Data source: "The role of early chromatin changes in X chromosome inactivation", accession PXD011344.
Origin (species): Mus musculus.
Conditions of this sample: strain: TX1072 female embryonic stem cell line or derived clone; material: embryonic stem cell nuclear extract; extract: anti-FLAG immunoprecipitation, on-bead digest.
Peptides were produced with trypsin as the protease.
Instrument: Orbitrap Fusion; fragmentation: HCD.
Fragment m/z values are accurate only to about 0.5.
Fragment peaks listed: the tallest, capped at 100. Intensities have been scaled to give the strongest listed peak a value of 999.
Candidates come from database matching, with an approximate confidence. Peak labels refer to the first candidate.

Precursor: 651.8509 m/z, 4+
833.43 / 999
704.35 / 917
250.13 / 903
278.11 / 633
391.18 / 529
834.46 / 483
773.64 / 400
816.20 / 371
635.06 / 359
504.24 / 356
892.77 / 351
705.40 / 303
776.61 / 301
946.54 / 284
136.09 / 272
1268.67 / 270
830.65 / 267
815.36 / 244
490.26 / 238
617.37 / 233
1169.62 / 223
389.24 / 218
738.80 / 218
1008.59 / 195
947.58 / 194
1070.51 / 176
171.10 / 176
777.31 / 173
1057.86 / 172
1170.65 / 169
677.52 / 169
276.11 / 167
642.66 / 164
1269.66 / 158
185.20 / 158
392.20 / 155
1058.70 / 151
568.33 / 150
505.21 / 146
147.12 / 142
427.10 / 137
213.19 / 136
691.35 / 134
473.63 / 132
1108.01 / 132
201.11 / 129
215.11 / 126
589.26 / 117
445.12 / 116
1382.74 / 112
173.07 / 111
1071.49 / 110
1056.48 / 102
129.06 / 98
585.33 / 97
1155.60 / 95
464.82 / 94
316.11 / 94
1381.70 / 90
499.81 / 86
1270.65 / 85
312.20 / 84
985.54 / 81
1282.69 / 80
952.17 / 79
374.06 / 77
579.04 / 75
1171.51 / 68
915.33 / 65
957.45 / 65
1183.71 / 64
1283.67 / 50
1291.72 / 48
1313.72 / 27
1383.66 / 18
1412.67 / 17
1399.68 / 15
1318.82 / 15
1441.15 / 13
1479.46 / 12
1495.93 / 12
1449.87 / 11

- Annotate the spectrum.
  147.12 -> y1; 276.11 -> y2; 389.24 -> y3; 504.24 -> y4; 617.37 -> y5; 946.54 -> y8; 1008.59 -> y17^2; 738.80 -> y19^3; 776.61 -> y20^3; 278.11 -> b2; 391.18 -> b3; 490.26 -> b4; 589.26 -> b5; 773.64 -> b13^2; 777.31 -> b20^3; 129.06 -> y1-H2O; 374.06 -> b3-NH3; 985.54 -> b17-H2O^2; 250.13 -> a2; 704.35 -> y6 or b6; 815.36 -> b7-H2O or y7-H2O; 833.43 -> y7 or b7; 136.09 -> Imm-Y; 392.20 -> b3 M+1; 505.21 -> y4 M+1; 947.58 -> y8 M+1

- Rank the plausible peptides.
  NYIVVDEKRAVEELLESLDLEK
P(correct): 0.99

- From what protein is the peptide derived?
  Unconventional myosin-XVIIIa (Myo18a, Q9JMH9), residues 1135 to 1156.

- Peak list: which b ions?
  b2, b3, b4, b5, b13 and b20.

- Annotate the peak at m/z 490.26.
  m/z 490.26 corresponds to b4, i.e. the first 4 residues (NYIV), charge 1+.

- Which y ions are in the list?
  y1, y2, y3, y4, y5, y8, y17, y19 and y20.